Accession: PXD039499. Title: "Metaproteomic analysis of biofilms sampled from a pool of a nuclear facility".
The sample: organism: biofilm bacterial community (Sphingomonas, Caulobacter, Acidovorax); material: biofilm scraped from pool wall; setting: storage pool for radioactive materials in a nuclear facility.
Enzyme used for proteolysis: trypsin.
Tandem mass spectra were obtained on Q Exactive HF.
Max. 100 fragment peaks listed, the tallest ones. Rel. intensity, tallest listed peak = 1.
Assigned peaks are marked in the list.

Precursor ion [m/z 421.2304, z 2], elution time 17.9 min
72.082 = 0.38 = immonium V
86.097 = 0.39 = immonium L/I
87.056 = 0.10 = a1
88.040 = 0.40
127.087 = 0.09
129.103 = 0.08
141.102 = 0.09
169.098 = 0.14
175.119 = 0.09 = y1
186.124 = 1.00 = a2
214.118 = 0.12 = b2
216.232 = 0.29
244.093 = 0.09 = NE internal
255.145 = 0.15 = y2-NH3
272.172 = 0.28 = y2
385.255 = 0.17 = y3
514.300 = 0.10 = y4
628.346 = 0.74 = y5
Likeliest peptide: NVNEIPR (near certain, 99%)
Chemical formula: C35H60N12O12
Mass error: +1.0 ppm
Bond coverage: 5 of 6
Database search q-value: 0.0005